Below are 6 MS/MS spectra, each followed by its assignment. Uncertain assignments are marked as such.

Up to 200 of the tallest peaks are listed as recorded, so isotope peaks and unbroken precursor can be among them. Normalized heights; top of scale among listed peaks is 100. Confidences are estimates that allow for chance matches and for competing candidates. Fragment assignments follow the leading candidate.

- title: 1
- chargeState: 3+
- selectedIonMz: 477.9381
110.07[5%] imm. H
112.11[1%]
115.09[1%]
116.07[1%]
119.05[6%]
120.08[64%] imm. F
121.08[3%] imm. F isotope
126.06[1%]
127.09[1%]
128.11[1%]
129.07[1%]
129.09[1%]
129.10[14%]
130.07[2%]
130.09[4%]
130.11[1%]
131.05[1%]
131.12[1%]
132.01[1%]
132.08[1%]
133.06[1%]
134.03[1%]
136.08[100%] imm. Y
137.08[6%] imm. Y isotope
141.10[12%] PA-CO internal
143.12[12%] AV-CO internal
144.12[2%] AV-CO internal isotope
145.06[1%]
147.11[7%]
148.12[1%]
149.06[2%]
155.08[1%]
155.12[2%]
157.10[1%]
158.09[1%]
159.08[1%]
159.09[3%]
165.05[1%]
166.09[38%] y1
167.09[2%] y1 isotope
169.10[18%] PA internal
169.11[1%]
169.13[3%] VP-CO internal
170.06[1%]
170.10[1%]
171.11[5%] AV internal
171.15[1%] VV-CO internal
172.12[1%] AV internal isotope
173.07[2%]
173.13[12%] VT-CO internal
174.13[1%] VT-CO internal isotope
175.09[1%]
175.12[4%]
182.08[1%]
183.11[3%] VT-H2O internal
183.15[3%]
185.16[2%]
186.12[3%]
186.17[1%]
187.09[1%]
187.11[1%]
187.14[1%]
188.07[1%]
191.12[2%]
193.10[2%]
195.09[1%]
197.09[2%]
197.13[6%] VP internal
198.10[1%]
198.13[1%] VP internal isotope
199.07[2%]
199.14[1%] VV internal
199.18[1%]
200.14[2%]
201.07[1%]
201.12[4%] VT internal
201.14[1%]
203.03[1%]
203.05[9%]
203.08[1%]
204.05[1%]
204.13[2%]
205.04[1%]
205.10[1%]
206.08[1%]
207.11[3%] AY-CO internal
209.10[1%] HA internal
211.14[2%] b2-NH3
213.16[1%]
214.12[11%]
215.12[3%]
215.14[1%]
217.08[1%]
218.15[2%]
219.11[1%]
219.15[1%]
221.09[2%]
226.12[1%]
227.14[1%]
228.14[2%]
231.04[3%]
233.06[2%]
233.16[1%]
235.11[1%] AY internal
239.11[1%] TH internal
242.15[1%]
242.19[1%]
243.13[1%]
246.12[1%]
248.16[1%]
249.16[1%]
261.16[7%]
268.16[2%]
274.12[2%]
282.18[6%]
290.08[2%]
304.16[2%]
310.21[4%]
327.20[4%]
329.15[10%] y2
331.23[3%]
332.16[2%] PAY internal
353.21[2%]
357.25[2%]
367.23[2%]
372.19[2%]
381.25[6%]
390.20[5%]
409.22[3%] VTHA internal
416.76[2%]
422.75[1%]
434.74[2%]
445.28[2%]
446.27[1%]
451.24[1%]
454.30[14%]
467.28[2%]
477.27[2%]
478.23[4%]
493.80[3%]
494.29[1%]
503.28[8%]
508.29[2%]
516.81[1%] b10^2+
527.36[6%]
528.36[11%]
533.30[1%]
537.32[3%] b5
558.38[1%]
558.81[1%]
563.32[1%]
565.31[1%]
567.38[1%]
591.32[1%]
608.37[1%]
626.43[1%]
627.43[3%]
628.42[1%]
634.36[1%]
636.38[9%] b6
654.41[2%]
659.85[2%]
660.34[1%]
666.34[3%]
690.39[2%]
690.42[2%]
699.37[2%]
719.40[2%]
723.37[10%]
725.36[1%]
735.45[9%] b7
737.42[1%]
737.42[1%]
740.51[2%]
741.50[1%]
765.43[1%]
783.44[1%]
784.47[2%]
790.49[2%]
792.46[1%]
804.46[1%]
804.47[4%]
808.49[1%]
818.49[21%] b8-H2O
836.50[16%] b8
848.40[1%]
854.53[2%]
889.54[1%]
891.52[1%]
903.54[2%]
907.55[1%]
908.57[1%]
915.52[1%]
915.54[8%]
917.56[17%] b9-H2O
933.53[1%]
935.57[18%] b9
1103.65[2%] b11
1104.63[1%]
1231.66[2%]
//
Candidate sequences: {"KVTHAVVTVPAYF": "secure"}
Precursor mass error: +0.2 ppm
Bond coverage: 8 of 12
Protein match: Endoplasmic reticulum chaperone BiP (Hspa5, P20029)
Measured neutral mass: 1430.792 Da
Peptide ends: one end was not made by the enzyme
Order not shown by the fragments: K1-A5

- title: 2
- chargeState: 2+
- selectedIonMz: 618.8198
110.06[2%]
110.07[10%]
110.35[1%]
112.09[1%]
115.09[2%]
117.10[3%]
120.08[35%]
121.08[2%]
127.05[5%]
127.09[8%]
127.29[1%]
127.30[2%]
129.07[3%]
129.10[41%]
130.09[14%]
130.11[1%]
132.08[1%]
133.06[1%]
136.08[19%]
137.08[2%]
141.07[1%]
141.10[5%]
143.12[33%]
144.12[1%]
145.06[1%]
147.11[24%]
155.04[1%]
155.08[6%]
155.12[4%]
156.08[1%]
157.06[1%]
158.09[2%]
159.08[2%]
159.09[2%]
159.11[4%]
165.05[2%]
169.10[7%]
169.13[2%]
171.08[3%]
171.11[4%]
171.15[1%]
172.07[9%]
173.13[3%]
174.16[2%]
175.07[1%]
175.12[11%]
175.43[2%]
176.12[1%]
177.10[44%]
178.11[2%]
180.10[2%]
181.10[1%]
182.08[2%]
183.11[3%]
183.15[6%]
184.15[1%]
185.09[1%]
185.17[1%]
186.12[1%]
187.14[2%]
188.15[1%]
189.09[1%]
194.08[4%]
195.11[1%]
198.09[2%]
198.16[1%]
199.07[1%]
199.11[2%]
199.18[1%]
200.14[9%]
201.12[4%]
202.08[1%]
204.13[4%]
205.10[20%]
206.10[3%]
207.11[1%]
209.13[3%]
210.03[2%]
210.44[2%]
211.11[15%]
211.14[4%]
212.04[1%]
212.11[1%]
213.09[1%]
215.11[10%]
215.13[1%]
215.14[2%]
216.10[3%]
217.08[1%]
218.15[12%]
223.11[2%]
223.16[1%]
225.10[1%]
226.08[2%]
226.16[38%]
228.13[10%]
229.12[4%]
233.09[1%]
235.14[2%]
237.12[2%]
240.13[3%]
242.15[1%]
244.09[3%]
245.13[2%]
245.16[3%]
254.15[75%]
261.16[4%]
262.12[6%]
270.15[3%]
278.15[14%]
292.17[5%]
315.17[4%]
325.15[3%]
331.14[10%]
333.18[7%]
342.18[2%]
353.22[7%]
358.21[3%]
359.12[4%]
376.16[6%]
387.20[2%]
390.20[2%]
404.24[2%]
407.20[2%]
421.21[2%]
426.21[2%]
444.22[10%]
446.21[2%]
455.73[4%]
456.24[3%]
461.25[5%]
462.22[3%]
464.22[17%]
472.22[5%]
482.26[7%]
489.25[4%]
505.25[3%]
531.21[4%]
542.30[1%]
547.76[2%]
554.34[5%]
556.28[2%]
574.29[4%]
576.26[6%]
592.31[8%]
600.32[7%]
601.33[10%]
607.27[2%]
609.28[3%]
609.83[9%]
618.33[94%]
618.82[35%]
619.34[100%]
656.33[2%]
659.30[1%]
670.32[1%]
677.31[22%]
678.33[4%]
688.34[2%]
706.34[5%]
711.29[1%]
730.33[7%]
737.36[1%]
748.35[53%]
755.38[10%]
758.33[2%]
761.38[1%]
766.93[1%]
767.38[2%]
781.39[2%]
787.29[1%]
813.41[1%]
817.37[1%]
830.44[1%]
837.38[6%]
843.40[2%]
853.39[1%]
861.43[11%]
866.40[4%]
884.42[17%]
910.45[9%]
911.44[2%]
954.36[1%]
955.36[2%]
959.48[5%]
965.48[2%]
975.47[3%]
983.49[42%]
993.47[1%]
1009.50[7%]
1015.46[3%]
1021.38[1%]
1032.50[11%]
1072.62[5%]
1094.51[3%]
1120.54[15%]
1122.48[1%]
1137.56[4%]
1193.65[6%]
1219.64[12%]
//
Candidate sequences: not identified
Measured neutral mass: 1235.625 Da

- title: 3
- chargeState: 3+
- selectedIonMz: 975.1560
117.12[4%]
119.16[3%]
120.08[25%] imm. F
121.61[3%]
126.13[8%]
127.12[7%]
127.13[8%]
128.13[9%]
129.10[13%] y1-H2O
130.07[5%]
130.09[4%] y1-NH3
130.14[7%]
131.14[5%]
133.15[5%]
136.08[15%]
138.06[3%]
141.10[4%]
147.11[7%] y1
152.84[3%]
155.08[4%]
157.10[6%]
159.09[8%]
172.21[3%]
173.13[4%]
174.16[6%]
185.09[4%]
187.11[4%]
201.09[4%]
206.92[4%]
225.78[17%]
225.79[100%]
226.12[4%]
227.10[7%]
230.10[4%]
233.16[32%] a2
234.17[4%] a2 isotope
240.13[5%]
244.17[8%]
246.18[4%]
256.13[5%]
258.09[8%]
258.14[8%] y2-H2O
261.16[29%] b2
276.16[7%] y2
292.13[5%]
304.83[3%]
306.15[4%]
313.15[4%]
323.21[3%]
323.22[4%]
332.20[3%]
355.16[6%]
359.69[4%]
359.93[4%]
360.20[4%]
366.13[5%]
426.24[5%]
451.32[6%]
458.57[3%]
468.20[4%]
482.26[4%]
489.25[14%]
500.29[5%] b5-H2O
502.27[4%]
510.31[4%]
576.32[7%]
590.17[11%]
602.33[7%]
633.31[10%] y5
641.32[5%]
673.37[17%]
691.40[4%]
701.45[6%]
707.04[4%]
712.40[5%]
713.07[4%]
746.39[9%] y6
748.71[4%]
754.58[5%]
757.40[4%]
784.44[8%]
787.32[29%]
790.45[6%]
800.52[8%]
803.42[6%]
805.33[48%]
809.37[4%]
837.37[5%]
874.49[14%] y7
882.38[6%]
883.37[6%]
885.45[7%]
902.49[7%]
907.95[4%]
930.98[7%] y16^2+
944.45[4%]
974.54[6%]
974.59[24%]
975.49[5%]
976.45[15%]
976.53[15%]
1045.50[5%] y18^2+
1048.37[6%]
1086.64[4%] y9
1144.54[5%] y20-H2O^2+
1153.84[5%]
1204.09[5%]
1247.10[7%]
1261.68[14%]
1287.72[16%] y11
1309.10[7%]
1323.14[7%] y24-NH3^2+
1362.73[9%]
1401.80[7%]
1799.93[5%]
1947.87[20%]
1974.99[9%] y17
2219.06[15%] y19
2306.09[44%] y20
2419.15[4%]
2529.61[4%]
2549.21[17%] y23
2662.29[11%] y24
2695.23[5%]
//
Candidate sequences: {"FIIGSVSEDNSEDEISNLVKLDLEEK picked at isotope +1": "secure"}
Bond coverage: 14 of 25
Protein match: Acetyl-CoA carboxylase 1 (Acaca, Q5SWU9)
Measured neutral mass: 2922.446 Da (M+1 peak)
Order not shown by the fragments: F1-I2, G4-V6, S11-I15, S16-N17, L18-V19, D22-E24

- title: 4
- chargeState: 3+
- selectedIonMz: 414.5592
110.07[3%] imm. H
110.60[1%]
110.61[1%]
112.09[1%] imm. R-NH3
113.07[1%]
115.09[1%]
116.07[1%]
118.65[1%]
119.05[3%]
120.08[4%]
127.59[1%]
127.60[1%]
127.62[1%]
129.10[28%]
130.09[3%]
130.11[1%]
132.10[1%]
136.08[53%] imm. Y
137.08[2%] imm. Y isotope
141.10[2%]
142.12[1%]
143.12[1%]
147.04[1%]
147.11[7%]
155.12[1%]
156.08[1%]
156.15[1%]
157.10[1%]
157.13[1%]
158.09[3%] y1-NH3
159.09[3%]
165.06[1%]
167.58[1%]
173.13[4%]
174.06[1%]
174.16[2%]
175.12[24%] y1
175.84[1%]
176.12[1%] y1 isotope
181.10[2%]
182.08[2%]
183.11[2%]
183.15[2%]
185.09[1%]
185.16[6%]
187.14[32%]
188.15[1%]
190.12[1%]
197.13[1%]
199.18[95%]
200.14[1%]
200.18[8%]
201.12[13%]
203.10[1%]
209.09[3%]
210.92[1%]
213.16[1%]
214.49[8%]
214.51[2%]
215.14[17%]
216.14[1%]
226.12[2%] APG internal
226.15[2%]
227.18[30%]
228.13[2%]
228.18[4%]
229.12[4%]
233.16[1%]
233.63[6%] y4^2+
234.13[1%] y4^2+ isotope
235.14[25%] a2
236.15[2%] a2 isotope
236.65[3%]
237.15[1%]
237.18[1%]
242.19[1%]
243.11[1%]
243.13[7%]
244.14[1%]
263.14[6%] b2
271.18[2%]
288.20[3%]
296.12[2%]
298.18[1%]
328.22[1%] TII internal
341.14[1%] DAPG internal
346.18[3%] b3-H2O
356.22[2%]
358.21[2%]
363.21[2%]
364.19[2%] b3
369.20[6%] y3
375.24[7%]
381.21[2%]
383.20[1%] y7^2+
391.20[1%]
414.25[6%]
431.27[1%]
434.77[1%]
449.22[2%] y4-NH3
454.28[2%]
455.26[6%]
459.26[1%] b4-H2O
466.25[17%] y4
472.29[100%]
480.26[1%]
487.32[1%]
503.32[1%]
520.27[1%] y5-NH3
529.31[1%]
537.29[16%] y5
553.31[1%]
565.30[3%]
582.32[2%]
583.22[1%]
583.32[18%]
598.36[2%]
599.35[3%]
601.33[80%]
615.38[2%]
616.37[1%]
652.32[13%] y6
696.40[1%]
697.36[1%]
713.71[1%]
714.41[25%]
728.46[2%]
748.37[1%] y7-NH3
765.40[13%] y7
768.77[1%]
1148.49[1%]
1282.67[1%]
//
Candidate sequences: {"YVTIIDAPGHR": "secure"}
Precursor mass error: -0.5 ppm
Bond coverage: 8 of 10
Protein match: Elongation factor 1-alpha 1 (Eef1a1, P10126)
Measured neutral mass: 1240.656 Da
Peptide ends: one end was not made by the enzyme
Order not shown by the fragments: Y1-V2, G9-H10

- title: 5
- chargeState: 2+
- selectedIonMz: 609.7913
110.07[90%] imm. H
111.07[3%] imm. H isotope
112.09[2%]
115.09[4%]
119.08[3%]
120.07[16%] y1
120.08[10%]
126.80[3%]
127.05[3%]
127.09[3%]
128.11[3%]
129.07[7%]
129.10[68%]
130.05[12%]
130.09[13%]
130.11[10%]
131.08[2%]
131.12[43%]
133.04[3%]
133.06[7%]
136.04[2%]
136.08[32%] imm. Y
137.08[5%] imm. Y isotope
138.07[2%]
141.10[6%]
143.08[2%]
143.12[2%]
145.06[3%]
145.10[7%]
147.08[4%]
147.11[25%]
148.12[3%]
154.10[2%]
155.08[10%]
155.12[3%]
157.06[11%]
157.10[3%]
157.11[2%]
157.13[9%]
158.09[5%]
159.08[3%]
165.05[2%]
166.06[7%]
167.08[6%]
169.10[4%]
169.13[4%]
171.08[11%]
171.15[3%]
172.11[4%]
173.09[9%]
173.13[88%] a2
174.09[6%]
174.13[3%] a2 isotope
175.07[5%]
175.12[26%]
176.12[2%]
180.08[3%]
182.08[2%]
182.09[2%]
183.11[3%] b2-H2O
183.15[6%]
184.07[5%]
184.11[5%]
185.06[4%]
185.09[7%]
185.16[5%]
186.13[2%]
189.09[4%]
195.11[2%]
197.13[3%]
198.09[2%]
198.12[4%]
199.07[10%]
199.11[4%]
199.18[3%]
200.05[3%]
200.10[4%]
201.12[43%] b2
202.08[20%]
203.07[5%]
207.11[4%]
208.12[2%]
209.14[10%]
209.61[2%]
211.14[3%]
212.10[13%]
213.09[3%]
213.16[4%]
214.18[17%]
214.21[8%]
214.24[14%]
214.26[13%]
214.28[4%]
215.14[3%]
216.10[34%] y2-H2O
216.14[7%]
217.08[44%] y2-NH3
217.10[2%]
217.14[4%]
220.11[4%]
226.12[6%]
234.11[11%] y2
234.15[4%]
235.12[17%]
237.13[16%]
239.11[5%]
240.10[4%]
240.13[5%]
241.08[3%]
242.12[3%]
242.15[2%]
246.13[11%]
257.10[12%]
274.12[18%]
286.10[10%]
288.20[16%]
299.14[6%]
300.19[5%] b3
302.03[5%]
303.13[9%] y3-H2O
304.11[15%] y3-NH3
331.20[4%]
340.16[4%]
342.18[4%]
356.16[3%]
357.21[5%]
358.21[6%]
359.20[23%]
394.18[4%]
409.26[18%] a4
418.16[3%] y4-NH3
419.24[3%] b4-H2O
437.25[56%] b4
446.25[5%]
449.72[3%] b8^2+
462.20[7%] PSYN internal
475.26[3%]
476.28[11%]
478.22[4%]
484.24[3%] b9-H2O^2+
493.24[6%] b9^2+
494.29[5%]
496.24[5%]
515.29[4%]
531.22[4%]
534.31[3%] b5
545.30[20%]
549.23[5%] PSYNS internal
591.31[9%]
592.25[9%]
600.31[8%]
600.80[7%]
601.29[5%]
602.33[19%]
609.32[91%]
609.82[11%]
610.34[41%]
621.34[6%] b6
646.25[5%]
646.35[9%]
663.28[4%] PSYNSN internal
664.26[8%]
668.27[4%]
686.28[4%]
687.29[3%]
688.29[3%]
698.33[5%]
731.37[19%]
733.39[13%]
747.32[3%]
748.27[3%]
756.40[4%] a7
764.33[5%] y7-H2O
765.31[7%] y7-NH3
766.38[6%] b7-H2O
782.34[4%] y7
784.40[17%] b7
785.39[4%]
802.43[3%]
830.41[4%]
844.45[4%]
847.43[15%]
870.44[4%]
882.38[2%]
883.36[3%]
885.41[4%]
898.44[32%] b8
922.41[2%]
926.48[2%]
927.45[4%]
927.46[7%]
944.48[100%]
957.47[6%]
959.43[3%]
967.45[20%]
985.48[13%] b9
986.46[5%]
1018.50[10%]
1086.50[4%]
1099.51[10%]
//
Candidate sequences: {"SIVHPSYNSNT": "secure"}
Precursor mass error: +0.3 ppm
Bond coverage: 9 of 10
Protein match: Serine protease 1 (PRSS1, P00760)
Measured neutral mass: 1217.568 Da
Peptide ends: one end was not made by the enzyme
Order not shown by the fragments: S1-I2

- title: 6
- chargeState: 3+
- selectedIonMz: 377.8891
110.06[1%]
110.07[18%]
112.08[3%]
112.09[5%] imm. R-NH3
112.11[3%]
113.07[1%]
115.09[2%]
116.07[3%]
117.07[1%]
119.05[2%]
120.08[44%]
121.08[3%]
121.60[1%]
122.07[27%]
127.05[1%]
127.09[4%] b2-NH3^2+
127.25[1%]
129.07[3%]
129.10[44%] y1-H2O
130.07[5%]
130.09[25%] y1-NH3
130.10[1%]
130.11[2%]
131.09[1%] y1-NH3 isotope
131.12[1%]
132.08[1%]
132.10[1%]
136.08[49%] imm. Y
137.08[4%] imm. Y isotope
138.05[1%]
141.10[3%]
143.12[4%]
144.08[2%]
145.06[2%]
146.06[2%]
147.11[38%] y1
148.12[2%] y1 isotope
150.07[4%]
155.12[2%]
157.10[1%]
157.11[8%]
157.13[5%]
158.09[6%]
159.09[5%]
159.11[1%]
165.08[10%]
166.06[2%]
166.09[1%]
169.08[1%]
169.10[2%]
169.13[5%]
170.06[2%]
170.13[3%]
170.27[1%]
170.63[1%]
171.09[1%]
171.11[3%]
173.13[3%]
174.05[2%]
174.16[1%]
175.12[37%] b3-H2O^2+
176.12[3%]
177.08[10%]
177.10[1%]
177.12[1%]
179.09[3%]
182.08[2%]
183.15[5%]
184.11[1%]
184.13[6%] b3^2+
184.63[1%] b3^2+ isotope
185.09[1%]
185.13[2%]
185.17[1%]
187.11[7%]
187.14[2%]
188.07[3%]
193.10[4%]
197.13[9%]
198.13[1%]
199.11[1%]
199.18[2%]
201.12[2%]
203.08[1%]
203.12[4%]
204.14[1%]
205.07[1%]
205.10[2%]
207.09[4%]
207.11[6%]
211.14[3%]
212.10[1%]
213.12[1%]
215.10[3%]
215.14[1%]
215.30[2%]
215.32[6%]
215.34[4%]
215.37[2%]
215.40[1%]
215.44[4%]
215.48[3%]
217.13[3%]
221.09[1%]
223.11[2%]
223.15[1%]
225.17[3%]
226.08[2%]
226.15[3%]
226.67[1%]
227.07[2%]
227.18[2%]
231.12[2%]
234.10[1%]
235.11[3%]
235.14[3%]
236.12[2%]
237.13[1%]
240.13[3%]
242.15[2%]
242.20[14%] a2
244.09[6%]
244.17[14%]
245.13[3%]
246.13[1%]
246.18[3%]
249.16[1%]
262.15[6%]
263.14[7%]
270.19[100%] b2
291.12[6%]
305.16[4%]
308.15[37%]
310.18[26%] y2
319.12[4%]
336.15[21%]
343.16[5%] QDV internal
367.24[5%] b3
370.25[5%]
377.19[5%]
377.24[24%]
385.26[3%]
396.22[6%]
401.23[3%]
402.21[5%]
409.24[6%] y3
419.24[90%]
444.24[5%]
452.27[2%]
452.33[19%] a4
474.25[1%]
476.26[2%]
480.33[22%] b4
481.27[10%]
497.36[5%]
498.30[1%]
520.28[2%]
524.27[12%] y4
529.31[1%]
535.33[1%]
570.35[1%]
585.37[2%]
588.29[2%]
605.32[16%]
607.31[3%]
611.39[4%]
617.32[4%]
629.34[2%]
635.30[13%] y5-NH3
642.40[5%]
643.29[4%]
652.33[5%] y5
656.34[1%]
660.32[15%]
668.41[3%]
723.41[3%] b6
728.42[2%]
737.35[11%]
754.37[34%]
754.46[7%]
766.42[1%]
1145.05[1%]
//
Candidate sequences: {"RLPLQDVYK": "secure"}
Precursor mass error: +0.6 ppm
Bond coverage: 7 of 8
Measured neutral mass: 1130.645 Da
Peptide ends: one end was not made by the enzyme
Order not shown by the fragments: R1-L2

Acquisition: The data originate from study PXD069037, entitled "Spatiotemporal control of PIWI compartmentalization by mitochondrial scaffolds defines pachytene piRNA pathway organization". Species of origin: Mus musculus. The proteins were cleaved with trypsin. Mass spectrometer: Q Exactive. Processing: isotope clusters collapsed and converted to charge 1; other peaks left as measured.